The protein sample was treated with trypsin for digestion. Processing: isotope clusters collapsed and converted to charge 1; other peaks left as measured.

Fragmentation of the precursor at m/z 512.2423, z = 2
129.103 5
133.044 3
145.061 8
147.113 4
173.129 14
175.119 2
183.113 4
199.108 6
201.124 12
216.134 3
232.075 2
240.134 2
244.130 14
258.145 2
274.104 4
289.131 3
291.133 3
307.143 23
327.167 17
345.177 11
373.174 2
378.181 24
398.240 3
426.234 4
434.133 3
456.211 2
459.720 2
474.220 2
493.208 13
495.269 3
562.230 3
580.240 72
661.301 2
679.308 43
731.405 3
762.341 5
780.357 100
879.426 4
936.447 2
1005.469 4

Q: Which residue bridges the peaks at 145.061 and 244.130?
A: Taking the difference yields 99.069, in agreement with valine (V), residue mass 99.068.

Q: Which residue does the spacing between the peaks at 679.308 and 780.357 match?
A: Gap 101.049: threonine (T), residue mass 101.048.

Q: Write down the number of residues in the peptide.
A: Number of residues: 10.

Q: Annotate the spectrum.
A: 147.113 y1+; 307.143 y2+; 378.181 y3+; 493.208 y4+; 580.240 y5+; 679.308 y6+; 780.357 y7+; 879.426 y8+; 936.447 y9+; 145.061 b2+; 244.130 b3+; 345.177 b4+; 129.103 y1-H2O+; 289.131 y2-H2O+; 562.230 y5-H2O+; 661.301 y6-H2O+; 762.341 y7-H2O+; 459.720 y9-H2O++; 327.167 b4-H2O+; 426.234 b5-H2O+; 216.134 a3+; 173.129 internal-VT-CO; 183.113 internal-VT-H2O; 201.124 internal-VT; 232.075 internal-AC[Carbamidomethyl]; 240.134 internal-GVT-H2O; 258.145 internal-GVT; 274.104 internal-SDA; 373.174 internal-VSDA; 434.133 internal-SDAC[Carbamidomethyl]; 133.044 imm. C(cam)

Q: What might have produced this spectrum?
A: SGVTVSDAC[Carbamidomethyl]K (confidence 0.99)

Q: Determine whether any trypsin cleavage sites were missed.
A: No missed cleavages.

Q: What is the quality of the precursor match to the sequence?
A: Theory gives m/z 512.2424; the error is then -0.2 ppm.

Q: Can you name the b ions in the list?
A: b2, b3 and b4.